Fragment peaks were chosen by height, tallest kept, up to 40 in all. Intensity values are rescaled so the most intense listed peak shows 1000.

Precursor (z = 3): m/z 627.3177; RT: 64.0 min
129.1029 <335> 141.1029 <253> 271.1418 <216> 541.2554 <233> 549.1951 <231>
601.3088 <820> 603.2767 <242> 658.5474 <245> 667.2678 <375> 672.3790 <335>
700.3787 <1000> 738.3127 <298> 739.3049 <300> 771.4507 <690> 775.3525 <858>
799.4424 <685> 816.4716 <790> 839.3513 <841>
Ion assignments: 667.2678: y5; 738.3127: y6 +A; 839.3513: y7 +T; 541.2554: y8^2 +K[GG]; 601.3088: b5; 700.3787: b6 +V; 799.4424: b7 +V; 603.2767: y5-CH4SO; 775.3525: y7-CH4SO; 672.3790: a6; 771.4507: a7
Ranking: {"REPFAVVK[GG]TASEM[Oxidation]ER": "fairly confident, 90%"}
Modified residues: a diglycine remnant of ubiquitin on K8 and oxidation on M13; Calculated monoisotopic mass: 1878.9258 Da; Mass error: +2.9 ppm; Explained intensity: 73%; Bonds covered: 6 of 14; Protein: Activating molecule in BECN1-regulated autophagy protein 1 (AMBRA1, Q9C0C7); Protein positions: 168-182; Protein's organism: Homo sapiens; Residues the ladder does not order: R1-A5, S11-R15

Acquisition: Species of origin: Homo sapiens. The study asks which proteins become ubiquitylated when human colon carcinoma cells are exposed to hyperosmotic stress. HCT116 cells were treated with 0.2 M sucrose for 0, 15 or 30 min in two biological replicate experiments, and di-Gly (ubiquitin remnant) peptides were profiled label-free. The sample: strain: HCT116; material: cells; health: colon carcinoma; treatment: untreated; dose: 0 M; time: 0 min; extract: di-Gly peptide enrichment of TUBE-captured ubiquitylated proteins. The enzyme used for digestion was trypsin. What were the spectra measured on? Q Exactive.